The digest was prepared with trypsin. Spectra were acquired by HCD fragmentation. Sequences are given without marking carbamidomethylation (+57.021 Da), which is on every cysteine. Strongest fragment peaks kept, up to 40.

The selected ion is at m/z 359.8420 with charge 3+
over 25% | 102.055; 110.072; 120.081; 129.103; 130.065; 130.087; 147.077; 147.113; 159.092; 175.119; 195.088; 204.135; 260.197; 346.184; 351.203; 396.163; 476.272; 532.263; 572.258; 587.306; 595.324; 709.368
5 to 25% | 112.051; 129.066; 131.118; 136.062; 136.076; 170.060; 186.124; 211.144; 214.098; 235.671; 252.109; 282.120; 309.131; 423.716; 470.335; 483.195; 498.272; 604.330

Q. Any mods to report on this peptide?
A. No, none to report.

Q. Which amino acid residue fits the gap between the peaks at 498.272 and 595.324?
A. Gap: 97.052 | Match: proline (P) | Residue mass: 97.053

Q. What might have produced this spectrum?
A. SSGHNPFFGK (prob. 0.99)

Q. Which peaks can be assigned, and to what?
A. imm. H at 110.07; imm. F at 120.08; y1-H2O at 129.10; y1-NH3 at 130.09; a2 at 147.08; y1 at 147.11; y2-H2O at 186.12; internal GH at 195.09; y2 at 204.14; internal HN at 252.11; internal SGH at 282.12; internal GHN at 309.13; y3 at 351.20; internal SGHN at 396.16; y7^2 at 423.72; b5 at 483.20; y4 at 498.27; y5 at 595.32; y6 at 709.37

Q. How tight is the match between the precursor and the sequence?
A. The error is +0.2 ppm relative to the theoretical m/z of 359.8419.

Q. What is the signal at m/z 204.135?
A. m/z 204.135 is y2: the last 2 residues (GK), charge 1+.

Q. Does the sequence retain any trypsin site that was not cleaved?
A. No missed cleavages.

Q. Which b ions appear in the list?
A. b5.